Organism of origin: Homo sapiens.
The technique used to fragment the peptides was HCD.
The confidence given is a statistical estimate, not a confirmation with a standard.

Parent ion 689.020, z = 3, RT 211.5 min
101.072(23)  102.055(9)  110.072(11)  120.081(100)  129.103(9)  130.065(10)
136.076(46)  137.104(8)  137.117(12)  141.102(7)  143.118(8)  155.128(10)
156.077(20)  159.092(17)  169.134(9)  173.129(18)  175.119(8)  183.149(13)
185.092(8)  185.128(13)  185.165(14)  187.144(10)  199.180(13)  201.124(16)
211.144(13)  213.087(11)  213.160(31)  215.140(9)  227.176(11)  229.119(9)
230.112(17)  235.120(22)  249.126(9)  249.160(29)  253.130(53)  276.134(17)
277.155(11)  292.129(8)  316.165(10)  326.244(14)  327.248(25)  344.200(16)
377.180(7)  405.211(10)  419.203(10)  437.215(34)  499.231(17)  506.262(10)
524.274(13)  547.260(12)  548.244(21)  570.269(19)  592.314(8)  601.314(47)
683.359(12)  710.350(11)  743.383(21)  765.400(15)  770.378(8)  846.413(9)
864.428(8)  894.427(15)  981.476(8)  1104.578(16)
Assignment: FTLWASSAPPLSELQPSPH (0.90)
Elemental formula: C96H141N23O28 | Intensity explained: 45% | Organism: Homo sapiens | Measured neutral mass: 2064.038 Da | Order not fixed by the main ion series: F1-T2, L3-A8, P10-L11, S12-Q15, P16-S17
Fragment matches: 101.072 = Imm-Q, 102.055 = Imm-E, 110.072 = Imm-H, 120.081 = Imm-F, 156.077 = y1, 159.092 = Imm-W, 235.120 = y2-H2O, 249.126 = b2, 253.130 = y2, 344.200 = b3-H2O, 419.203 = y4-H2O, 437.215 = y4, 524.274 = PPLSE internal, 547.260 = y5-H2O, 548.244 = y5-NH3, 592.314 = y11-H2O^2, 601.314 = y11^2, 846.413 = b8-H2O, 864.428 = b8, 894.427 = y8, 1104.578 = y10